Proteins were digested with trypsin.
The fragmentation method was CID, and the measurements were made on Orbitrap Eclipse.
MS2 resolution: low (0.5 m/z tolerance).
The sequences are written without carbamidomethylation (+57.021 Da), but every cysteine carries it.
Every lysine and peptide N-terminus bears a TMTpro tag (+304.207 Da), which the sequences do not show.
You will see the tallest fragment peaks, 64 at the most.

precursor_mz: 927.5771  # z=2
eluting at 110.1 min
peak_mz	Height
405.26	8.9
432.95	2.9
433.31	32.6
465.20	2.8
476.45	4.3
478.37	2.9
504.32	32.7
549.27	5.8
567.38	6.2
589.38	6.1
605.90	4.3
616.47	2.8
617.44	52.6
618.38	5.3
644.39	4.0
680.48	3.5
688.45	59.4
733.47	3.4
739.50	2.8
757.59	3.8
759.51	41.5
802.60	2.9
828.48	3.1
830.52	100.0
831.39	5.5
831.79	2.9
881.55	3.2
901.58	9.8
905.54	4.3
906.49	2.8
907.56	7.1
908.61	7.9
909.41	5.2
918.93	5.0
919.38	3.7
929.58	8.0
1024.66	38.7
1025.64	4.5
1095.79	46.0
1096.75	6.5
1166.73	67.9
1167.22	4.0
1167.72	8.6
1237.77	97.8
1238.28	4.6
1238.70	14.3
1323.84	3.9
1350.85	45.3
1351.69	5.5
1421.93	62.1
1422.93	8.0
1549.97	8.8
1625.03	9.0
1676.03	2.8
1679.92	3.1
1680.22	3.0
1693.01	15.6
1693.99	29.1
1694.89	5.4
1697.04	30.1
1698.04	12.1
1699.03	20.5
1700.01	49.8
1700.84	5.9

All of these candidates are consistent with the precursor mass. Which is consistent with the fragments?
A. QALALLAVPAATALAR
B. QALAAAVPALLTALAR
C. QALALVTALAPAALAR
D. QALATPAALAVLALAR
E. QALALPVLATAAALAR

B, namely QALAAAVPALLTALAR. Matched b and y ion counts: 10 for A, 18 for B, 9 for C, 9 for D and 10 for E.

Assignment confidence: firm, 99%
Fragment ions:
* 405.26 = a1
* 433.31 = b1
* 476.45 = a2
* 504.32 = b2
* 589.38 = a3
* 617.44 = b3
* 618.38 = b3 iso1
* 644.39 = y6
* 688.45 = b4
* 739.50 = y7-H2O
* 757.59 = y7
* 759.51 = b5
* 802.60 = a6
* 828.48 = y8
* 830.52 = b6
* 831.39 = b6 iso1
* 901.58 = a7
* 907.56 = y9-H2O
* 908.61 = y9-NH3
* 929.58 = b7
* 1024.66 = y10
* 1025.64 = y10 iso1
* 1095.79 = y11
* 1096.75 = y11 iso1
* 1166.73 = y12
* 1237.77 = y13
* 1323.84 = b11
* 1350.85 = y14
* 1351.69 = y14 iso1
* 1421.93 = y15
* 1422.93 = y15 iso1
* 1679.92 = b15